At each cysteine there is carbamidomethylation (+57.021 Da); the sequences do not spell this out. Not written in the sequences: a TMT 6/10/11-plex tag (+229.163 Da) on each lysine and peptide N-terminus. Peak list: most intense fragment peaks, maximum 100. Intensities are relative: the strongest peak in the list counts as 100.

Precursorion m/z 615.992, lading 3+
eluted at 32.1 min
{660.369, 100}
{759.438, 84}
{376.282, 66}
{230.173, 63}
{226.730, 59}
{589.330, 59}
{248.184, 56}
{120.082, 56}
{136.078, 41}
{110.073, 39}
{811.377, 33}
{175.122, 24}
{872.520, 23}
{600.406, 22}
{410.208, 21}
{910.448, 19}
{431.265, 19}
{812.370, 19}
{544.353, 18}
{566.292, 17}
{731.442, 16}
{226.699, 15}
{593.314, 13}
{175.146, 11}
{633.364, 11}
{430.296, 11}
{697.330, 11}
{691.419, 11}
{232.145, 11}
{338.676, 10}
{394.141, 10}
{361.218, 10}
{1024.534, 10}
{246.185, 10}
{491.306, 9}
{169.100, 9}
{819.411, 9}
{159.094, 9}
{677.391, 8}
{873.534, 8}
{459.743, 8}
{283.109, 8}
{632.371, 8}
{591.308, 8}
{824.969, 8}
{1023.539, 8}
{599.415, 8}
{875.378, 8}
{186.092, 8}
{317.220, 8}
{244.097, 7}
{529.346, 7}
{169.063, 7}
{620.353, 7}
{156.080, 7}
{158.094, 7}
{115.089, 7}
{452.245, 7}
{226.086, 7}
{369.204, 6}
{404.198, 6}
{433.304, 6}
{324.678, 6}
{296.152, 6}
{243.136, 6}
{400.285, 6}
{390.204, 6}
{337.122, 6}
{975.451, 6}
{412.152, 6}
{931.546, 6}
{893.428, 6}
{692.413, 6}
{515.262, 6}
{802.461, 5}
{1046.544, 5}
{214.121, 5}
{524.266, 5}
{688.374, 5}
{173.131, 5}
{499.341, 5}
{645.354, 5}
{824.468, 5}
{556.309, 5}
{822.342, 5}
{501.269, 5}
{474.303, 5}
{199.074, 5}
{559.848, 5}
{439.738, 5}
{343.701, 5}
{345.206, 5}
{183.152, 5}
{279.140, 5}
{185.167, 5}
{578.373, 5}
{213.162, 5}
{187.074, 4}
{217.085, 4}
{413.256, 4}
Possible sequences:
- MLDAVLVNM(ox)NMHGR (0.55)
- MLDAVLVNMNM(ox)HGR (0.40)
Precursor neutral mass: 1844.954 Da
Annotated peaks, taking the likeliest candidate: 110.073 Imm-H, 158.094 y1-NH3, 175.122 y1, 230.173 cleaved tag, 232.145 y2, 361.218 b1, 369.204 y3, 474.303 b2, 589.330 b3, 632.371 a4, 660.369 b4, 697.330 y6-CH4SO, 731.442 a5, 759.438 b5, 811.377 y7-CH4SO, 812.370 y7-CH4SO M+1, 872.520 b6, 873.534 b6 M+1, 875.378 y7, 910.448 y8-CH4SO, 1023.539 y9-CH4SO, 1024.534 y9-CH4SO M+1

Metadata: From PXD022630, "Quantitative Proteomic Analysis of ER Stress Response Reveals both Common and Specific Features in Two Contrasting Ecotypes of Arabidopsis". Species sampled: Arabidopsis thaliana. Recorded for this sample: material: whole seedlings. The digesting enzyme was trypsin. Acquired on Q Exactive with HCD.